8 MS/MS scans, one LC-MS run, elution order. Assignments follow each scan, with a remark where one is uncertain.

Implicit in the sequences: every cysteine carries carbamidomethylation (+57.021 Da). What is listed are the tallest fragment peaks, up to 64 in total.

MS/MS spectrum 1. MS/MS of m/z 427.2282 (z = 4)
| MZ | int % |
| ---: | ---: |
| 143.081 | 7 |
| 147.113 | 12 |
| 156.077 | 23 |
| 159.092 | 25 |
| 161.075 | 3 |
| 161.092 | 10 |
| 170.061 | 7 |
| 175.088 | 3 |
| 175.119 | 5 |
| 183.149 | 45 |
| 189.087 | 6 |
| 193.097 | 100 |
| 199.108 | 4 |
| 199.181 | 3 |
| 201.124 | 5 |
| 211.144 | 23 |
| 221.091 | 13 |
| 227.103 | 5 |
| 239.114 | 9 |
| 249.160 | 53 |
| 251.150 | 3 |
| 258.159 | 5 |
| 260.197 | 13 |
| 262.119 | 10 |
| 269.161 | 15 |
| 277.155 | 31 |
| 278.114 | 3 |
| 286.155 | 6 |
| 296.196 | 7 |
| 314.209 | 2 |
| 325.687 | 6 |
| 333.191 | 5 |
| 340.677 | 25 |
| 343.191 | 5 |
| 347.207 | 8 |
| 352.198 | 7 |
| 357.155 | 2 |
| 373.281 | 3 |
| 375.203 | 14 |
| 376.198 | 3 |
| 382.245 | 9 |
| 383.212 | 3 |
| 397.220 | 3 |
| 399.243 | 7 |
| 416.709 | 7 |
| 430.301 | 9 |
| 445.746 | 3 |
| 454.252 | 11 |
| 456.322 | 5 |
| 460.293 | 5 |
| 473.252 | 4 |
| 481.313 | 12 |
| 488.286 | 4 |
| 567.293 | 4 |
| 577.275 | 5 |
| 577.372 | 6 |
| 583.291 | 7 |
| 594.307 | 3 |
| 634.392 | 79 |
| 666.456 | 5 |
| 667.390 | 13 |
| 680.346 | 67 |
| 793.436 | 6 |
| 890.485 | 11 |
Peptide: THLPVHM[+15.9949]LPPSFWK (fairly high)
Mass error: +1.6 ppm
Observed mass: 1704.884 Da
Explained peaks:
159.092	W immonium
147.113	y1
239.114	b2
416.709	b7++
352.198	b3
333.191	y2
343.191	b6++
567.293	y4
473.252	b8++
Probable second peptide in the scan: GYGFGLIK (2+), giving b2 221.091, y2 260.197, b3 278.114, y3 373.281, y4 430.301, y5 577.372, y6 634.392

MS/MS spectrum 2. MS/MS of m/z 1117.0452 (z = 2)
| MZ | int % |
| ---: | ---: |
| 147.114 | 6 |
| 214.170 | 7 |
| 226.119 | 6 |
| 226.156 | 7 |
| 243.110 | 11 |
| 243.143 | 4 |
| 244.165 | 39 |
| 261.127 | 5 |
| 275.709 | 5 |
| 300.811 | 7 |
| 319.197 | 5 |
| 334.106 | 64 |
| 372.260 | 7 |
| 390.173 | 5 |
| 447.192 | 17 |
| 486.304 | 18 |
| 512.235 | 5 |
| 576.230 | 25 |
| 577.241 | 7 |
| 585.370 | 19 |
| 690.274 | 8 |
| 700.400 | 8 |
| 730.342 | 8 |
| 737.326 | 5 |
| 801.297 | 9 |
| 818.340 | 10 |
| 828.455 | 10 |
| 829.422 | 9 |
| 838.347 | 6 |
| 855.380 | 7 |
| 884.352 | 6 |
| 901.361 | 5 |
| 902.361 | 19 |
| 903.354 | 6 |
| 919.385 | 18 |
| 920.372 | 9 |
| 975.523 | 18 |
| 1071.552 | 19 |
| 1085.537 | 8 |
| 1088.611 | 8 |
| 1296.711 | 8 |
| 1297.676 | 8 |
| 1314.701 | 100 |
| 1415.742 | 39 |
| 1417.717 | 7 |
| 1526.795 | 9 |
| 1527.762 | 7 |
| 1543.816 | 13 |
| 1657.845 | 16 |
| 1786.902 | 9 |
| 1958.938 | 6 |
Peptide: DAM[+15.9949]LENQTPELFQDVNKPK (high)
Mass error: +1.2 ppm
Protein's organism: Rattus norvegicus
Observed mass: 2232.076 Da
Explained peaks:
1314.701	y11
334.106	b3
1415.742	y12
244.165	y2
576.230	b5
585.370	y5
902.361	b8-NH3
486.304	y4
975.523	y8
919.385	b8
447.192	b4
1657.845	y14
1543.816	y13
243.110	int. NQ
818.340	b7
828.455	y7
801.297	b7-NH3
1786.902	y15
829.422	y14++
1526.795	y13-NH3
1296.711	y11-H2O
700.400	y6
1088.611	y9
1297.676	y11-NH3
690.274	b6
730.342	int. PELFQD
226.156	y2-H2O
855.380	b8-CH4SO
372.260	y3
147.114	y1
512.235	b5-CH4SO
901.361	b8-H2O
261.127	int. M[+15.9949]L
243.143	int. NK

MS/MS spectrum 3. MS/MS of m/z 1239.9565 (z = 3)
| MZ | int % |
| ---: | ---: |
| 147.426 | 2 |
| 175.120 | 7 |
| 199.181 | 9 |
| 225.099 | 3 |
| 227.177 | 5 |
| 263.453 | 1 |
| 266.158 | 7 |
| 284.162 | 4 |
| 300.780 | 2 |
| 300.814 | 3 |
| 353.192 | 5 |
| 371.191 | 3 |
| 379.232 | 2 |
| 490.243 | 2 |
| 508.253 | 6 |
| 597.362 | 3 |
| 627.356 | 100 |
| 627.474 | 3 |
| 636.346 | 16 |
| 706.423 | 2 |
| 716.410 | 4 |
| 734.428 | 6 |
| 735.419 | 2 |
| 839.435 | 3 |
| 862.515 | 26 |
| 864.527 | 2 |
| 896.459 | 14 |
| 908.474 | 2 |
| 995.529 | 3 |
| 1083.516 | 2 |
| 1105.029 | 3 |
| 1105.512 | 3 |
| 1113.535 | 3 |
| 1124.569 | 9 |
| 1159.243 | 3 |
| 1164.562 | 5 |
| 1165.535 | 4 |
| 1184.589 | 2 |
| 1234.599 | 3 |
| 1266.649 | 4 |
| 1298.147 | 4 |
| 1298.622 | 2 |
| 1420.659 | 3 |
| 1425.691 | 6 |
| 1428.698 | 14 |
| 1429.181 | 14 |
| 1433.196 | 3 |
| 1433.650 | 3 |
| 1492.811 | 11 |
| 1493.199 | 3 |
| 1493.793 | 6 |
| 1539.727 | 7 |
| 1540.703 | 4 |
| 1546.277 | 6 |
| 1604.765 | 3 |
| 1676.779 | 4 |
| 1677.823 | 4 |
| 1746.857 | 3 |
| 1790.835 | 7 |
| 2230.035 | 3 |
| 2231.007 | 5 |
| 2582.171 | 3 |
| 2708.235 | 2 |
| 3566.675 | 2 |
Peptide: ILPSVSHKPFASIDQGHINHNWDEVGPDPNQLR (high)
Mass error: +0.8 ppm
Observed mass: 3716.848 Da
Explained peaks:
627.356	y5
862.515	b8
636.346	int. PSVSHK
896.459	y8
1428.698	y25++
1492.811	b14
1124.569	y10
199.181	a2
175.120	y1
1539.727	y13
1790.835	y15
1425.691	y12
508.253	int. PSVSH
734.428	b7
1546.277	b28++
227.177	b2
353.192	int. SHK
1164.562	y31+++
1676.779	y14
284.162	int. PSV
716.410	b7-H2O
839.435	y7
1105.029	y19-NH3++
371.191	int. PSVS
1604.765	y28++
1113.535	y19++
995.529	y9
597.362	b6
225.099	int. SH
706.423	a7

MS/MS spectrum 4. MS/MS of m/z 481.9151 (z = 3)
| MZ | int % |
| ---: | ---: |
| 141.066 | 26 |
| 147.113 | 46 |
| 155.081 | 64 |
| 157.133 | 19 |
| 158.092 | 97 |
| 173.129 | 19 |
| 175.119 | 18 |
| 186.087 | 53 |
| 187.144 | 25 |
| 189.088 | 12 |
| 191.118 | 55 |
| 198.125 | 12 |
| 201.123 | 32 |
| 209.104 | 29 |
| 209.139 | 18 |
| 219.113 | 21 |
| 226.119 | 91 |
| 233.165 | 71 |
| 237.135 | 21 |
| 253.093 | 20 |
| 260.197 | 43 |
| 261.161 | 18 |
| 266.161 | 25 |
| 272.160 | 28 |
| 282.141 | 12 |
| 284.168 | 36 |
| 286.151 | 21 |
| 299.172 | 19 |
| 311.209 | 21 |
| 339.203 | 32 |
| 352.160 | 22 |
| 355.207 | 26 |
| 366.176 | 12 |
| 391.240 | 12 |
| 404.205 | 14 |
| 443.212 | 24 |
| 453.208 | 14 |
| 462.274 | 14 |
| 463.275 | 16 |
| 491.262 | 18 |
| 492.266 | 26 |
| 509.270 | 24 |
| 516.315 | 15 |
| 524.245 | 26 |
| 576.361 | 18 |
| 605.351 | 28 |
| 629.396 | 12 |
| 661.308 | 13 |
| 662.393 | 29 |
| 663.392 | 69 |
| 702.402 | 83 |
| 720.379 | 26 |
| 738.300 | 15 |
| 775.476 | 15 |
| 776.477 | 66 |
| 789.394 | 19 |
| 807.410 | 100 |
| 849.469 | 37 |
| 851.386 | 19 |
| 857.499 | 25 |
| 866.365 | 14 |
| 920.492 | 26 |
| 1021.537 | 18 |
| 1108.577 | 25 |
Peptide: VDHIVGM[+15.9949]LMDGLK (low) / VDHIVGMLM[+15.9949]DGLK (very low)
Same sequence; the site is what is uncertain.
Protein's organism: Rattus norvegicus
Observed mass: 1442.723 Da
Explained peaks (best match):
147.113	y1
260.197	y2
352.160	b3
282.141	y5++
Probable second peptide in the scan: NALSLAMLK (2+), giving b2 186.087, b3 299.172, y3 391.240, y4 462.274, y6 662.393, y7 775.476

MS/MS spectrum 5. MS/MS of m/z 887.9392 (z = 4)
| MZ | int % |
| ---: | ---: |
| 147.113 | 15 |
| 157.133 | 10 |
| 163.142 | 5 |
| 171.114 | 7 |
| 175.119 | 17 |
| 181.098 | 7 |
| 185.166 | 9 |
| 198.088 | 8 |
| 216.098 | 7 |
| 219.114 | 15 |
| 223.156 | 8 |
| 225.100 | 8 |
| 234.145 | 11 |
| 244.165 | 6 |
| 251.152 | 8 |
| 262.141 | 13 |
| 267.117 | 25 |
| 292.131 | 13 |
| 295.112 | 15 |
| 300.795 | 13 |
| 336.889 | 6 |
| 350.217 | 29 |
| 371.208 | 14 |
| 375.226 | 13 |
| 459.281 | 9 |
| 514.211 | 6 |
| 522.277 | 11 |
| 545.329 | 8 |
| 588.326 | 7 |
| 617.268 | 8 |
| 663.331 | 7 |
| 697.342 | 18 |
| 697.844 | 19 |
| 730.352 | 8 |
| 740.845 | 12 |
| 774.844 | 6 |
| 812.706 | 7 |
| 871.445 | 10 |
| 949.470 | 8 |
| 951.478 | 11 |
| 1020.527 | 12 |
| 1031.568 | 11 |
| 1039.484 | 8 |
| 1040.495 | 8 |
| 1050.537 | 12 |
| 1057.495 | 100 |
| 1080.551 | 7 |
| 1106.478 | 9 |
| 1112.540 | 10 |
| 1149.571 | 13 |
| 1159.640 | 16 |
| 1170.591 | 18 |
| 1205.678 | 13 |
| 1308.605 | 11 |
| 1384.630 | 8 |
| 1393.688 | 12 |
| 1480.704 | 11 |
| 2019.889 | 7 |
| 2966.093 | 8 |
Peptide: IVHHTSFEVM[+15.9949]KDNPLVNYTHLPTEIMDHSK (fairly high)
Mass error: +1.4 ppm
Protein's organism: Rattus norvegicus
Observed mass: 3547.728 Da
Explained peaks:
1057.495	y9
350.217	b3
1170.591	y10
147.113	y1
371.208	y3
1050.537	b9
951.478	b8
234.145	y2
1112.540	y19++
185.166	a2
1040.495	y9-H2O isotope
949.470	y16++
617.268	y5
1039.484	y9-H2O
730.352	y6
588.326	b5
663.331	b11++

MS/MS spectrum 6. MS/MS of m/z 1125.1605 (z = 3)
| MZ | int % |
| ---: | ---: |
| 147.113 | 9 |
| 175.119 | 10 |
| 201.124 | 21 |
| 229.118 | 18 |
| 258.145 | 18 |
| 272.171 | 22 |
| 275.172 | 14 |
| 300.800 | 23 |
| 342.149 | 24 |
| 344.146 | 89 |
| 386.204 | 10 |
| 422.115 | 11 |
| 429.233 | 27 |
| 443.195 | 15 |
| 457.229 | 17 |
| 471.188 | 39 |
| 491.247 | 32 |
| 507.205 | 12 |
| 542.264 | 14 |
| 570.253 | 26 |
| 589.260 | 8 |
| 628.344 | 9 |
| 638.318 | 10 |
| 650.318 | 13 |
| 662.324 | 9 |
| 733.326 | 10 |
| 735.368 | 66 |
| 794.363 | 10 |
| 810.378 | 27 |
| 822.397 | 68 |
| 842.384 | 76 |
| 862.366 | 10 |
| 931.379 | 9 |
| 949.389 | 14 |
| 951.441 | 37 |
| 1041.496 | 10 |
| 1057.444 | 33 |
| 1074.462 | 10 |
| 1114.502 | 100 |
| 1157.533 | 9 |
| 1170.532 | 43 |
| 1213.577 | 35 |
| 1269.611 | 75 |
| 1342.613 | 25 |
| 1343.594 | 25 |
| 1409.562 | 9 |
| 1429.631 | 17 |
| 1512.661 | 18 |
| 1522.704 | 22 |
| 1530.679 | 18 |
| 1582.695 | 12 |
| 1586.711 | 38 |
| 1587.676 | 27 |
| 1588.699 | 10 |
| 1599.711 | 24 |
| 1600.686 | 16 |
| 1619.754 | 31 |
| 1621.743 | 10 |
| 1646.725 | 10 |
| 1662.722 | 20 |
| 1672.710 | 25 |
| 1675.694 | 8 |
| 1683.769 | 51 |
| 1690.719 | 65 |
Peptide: IDDIYGDQHLVCTCPPM[+15.9949]EVYESPFSEQK (high)
Mass error: -0.8 ppm
Observed mass: 3372.460 Da
Explained peaks:
1114.502	y9
344.146	b3
842.384	y14++
1269.611	b11
822.397	y7
735.368	y6
1690.719	b14
1683.769	y14
1170.532	b10
471.188	int. PPM[+15.9949]E
1586.711	y13
951.441	y8
1213.577	y10
1057.444	b9
491.247	y4
1619.754	y14-CH4SO
429.233	a4
810.378	y14-CH4SO++
1342.613	y11
1672.710	b14-H2O
342.149	int. PPM[+15.9949]
1522.704	y13-CH4SO
201.124	a2
1662.722	a14
258.145	y2-NH3
229.118	b2
1512.661	b13-H2O
1530.679	b13
1429.631	b12
457.229	b4
275.172	y2
507.205	int. DDIY
422.115	int. CTC
733.326	int. PPM[+15.9949]EVY
386.204	y3-H2O
638.318	y5
147.113	y1
589.260	int. PFSEQ

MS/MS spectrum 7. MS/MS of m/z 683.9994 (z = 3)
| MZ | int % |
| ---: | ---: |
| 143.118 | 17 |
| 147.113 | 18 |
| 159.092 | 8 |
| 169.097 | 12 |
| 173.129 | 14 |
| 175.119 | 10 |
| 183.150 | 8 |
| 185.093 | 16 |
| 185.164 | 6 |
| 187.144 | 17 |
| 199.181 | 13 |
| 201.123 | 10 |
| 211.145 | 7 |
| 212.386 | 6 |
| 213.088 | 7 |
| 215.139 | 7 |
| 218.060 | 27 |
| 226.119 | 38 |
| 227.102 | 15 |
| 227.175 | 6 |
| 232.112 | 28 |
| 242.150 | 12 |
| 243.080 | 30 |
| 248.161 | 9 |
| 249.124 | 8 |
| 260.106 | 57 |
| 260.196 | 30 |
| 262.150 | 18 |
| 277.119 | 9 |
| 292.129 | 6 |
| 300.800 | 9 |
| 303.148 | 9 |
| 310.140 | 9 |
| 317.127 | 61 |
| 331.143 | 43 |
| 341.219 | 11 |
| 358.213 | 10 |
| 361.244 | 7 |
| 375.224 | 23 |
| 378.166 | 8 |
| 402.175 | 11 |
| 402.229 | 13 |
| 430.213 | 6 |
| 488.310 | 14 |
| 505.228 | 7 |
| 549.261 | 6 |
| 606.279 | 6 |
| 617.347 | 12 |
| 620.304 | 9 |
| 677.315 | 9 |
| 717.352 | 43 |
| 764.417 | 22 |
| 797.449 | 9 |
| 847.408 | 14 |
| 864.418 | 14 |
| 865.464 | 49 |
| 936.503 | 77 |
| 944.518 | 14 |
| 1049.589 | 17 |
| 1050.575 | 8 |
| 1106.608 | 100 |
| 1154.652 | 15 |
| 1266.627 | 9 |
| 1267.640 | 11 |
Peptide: EM[+15.9949]NLTLEPEIFPAATDSR (fairly high)
Mass error: +1.9 ppm
Observed mass: 2048.976 Da
Explained peaks:
717.352	y7
262.150	y2
864.418	y8
175.119	y1
620.304	y6
213.088	b2-CH4SO
549.261	y5
Probable second peptide in the scan: VCGLATFEIDLK (2+), giving y1 147.113, b2 260.106, y2 260.196, b3 317.127, y3 375.224, b4 430.213, y4 488.310, y5 617.347, y6 764.417, y7 865.464, y8 936.503, y9 1049.589, y10 1106.608

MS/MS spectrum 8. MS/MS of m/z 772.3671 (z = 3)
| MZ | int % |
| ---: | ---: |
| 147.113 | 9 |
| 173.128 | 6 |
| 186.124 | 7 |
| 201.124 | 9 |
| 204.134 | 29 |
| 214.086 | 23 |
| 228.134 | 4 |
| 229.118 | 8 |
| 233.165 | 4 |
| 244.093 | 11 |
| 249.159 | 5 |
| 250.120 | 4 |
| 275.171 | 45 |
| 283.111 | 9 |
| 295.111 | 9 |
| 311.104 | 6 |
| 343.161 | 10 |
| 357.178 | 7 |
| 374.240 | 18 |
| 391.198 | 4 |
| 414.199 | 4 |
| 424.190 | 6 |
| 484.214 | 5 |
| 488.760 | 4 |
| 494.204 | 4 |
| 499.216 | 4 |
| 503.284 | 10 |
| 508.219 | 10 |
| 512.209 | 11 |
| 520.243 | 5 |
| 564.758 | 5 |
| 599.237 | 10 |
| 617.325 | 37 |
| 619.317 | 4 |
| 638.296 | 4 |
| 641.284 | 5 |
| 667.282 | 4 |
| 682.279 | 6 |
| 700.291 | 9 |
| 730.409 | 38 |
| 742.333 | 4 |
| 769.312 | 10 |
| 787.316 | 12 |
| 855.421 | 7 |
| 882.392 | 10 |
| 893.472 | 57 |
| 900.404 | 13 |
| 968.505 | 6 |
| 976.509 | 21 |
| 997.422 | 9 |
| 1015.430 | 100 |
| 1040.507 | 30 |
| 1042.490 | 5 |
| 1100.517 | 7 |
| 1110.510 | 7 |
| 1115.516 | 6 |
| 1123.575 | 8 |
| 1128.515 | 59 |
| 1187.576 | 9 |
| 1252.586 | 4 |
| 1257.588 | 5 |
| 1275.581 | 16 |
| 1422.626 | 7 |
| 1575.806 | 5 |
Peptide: DGTTHSTSLDLFM[+15.9949]YLNEVAGK (high)
Mass error: +0.3 ppm
Protein's organism: Rattus norvegicus
Observed mass: 2314.079 Da
Explained peaks:
1015.430	b10
1128.515	b11
893.472	y8
275.171	y3
730.409	y7
617.325	y6
1040.507	y9
204.134	y2
976.509	y9-CH4SO
374.240	y4
1275.581	b12
900.404	b9
787.316	b8
512.209	b5
244.093	int. NE
882.392	b9-H2O
343.161	int. NEV
599.237	b6
769.312	b8-H2O
503.284	y5
508.219	b10++
201.124	int. SL
295.111	int. FM[+15.9949]
147.113	y1
1187.576	y10
997.422	b10-H2O
283.111	int. M[+15.9949]Y-CO
700.291	b7
1123.575	y10-CH4SO
229.118	int. LD
1422.626	b13
1100.517	a11
357.178	int. LNE
1110.510	b11-H2O
186.124	y2-H2O
173.128	int. SL-CO
682.279	b7-H2O
424.190	int. M[+15.9949]YL
311.104	int. M[+15.9949]Y
564.758	b11++
484.214	a5
520.243	int. YLNE
638.296	b12++
228.134	int. LN
391.198	int. YLN
414.199	int. NEVA
494.204	b5-H2O
499.216	b10-H2O++

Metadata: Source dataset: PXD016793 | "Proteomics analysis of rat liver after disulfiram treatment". Species: Rattus norvegicus. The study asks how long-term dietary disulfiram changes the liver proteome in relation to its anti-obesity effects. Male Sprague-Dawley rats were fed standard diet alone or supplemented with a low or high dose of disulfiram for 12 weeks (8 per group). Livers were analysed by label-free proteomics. Protease: trypsin. Measured on Q Exactive (HCD).